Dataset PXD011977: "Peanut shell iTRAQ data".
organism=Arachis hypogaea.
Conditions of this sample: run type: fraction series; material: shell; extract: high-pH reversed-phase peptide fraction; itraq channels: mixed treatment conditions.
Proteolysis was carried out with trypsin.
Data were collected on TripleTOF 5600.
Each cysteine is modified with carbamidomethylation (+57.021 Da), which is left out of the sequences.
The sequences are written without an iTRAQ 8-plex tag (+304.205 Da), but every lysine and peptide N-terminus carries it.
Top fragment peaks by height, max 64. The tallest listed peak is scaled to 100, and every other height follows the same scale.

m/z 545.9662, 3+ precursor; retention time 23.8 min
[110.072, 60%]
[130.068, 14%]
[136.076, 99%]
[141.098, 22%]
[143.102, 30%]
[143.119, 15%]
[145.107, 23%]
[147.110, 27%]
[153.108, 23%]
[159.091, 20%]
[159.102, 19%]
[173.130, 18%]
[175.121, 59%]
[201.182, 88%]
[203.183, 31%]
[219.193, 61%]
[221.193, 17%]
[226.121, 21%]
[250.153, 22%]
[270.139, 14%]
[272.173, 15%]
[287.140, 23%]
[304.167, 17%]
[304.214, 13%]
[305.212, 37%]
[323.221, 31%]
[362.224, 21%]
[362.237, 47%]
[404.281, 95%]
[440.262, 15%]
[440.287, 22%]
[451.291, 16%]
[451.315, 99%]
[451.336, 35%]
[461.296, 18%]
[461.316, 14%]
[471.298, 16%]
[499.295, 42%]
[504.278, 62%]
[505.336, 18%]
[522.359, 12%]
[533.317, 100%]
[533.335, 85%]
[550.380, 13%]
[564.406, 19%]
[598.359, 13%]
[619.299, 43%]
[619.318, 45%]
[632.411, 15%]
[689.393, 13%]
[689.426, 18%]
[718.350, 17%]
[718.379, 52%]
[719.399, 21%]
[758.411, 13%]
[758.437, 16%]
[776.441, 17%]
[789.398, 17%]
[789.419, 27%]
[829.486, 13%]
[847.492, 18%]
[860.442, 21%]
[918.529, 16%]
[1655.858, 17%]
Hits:
1. VEVGSAAVDSLER, probability 0.99
Modified residues: only the fixed ones
Molecular formula: C62[13C]7H118N19[15N]O25
Monoisotopic mass: 1634.8782 Da
Error: -0.9 ppm
Matched intensity: 31%
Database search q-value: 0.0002
Measured neutral mass: 1634.877 Da
Order not shown by the fragments: V3-G4, S10-L11
Matched peaks: 175.12 y1; 304.17 y2; 504.28 y4; 619.30 y5; 718.38 y6; 789.42 y7; 860.44 y8; 404.28 b1; 533.32 b2; 689.43 b4; 776.44 b5; 847.49 b6; 918.53 b7; 287.14 y2-17; 758.44 b5-18; 829.49 b6-18; 505.34 a2